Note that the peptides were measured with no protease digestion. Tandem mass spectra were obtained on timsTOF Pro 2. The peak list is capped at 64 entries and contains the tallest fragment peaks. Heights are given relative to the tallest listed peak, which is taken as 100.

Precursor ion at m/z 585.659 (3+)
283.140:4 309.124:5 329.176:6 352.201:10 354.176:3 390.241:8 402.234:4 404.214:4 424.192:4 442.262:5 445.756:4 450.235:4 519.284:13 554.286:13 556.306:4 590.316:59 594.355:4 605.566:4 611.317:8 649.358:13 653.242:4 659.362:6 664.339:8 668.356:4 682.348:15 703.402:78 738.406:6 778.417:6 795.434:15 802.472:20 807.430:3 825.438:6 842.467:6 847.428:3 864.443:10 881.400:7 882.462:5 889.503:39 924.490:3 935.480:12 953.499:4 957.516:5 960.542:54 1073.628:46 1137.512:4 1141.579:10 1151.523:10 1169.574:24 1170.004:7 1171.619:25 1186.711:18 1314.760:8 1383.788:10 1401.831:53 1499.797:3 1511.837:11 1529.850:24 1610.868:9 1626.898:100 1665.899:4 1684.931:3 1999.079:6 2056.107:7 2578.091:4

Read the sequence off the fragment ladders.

The precursor's neutral mass is 1753.955 Da, given m/z 585.659 and charge 3+.

y ladder, read from the C-terminal end, beginning with water plus a proton (19.018):
y 390.241: +371.223 = a gap that this step does not resolve
y 519.284: +129.043 = E
y 590.316: +71.032 = A
y 703.402: +113.086 = L/I
y 802.472: +99.070 = V
y 889.503: +87.031 = S
y 960.542: +71.039 = A
y 1073.628: +113.086 = L/I
y 1186.711: +113.083 = L/I
y 1314.760: +128.049 = Q
y 1529.850: +215.090 = tentatively N + T, or Q + S, order unknown
y 1626.898: +97.048 = P
Intact peptide (MH+) less the final y ion: 128.06 = tentatively Q, or A + G, order unknown

The b ladder begins at 1.007 (a proton) and is read from the N-terminus:
b 354.176: +353.169 = a gap that this step does not resolve
b 682.348: +328.172 = a gap that this step does not resolve
b 795.434: +113.086 = L/I
b 953.499: +158.065 = tentatively A + S, or G + T, order unknown

Between the cleavages of b 354.176 and y 1529.850, by the precursor mass: 128.06 = Q
Between the cleavages of b 354.176 and y 1314.760, by the precursor mass: 87.03 = S

That gives {128.06}PQSQLLASVLAE{371.223}; these steps do not settle the rest. Leu and Ile weigh the same, so both are written L.

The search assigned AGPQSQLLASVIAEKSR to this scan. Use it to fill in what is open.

AG weighs 128.059, for the gap of 128.06.
KSR weighs 371.228, for the gap of 371.223.
Calculated mass 1753.969 Da; observed 1753.955 Da.

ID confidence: secure
Explained peaks:
390.24: y3
519.28: y4
590.32: y5
703.40: y6
352.20: y6++
802.47: y7
889.50: y8
960.54: y9
1073.63: y10
1186.71: y11
1314.76: y12
1529.85: y14
1626.90: y15
842.47: y16++
354.18: b4
682.35: b7
795.43: b8
953.50: b10
649.36: y12-NH3++
1383.79: y13-H2O
1511.84: y14-H2O
1665.90: y16-H2O
664.34: b7-H2O
778.42: b8-NH3
935.48: b10-H2O
738.41: b15-H2O++
283.14: int. GPQ
329.18: int. SQL
442.26: int. SQLL
554.29: int. PQSQL